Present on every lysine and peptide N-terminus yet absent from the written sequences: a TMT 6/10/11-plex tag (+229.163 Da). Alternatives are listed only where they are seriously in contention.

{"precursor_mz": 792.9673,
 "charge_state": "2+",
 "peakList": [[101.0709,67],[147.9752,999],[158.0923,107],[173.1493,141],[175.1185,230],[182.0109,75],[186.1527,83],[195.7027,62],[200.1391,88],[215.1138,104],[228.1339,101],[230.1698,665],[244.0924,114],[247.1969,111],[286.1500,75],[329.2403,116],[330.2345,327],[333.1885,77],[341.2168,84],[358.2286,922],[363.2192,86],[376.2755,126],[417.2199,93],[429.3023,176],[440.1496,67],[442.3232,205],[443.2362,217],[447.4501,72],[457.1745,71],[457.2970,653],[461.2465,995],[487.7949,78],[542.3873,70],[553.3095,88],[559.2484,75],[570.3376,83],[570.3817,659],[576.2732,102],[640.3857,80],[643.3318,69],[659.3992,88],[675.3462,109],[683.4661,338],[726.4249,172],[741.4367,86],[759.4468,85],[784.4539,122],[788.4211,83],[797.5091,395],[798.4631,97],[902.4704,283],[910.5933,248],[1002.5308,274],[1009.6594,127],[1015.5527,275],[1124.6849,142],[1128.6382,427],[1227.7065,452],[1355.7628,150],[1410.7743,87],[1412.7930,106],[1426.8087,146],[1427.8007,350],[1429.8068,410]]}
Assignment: QVIINLVDQTGR
Confidence in the match: 99%
Next best: none found
Modified residues: only the fixed ones
Formula: C66[13C]4H122N19[15N]O21
Theoretical neutral mass: 1583.9198 Da
Precursor error: +0.2 ppm
Cleavages seen: 10 of 11
Source protein: Inositol polyphosphate-5-phosphatase F (INPP5F, A0A8I3P4E4)
Protein's organism: Canis lupus
Neutral mass: 1583.920 Da
Order not fixed by the main ion series: T10-G11
Fragment matches:
101.0709 → Imm-Q
158.0923 → y1-NH3
175.1185 → y1
200.1391 → int(IN-CO)
215.1138 → y2-NH3
228.1339 → int(IN)
230.1698 → whole tag
244.0924 → int(DQ)
330.2345 → a1
333.1885 → y3
341.2168 → int(IIN)
358.2286 → b1
429.3023 → a2
443.2362 → y4-H2O
457.2970 → b2
461.2465 → y4
542.3873 → a3
559.2484 → y5-NH3
570.3817 → b3
576.2732 → y5
675.3462 → y6
683.4661 → b4
784.4539 → precursor-NH3++
788.4211 → y7
797.5091 → b5
902.4704 → y8
910.5933 → b6
1009.6594 → b7
1015.5527 → y9
1124.6849 → b8
1128.6382 → y10
1227.7065 → y11

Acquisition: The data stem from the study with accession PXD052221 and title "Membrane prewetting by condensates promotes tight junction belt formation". Organism: Canis lupus familiaris. Experimental condition: strain: MDCK-II. The protease here was trypsin. The measurements were made on Orbitrap Fusion Lumos.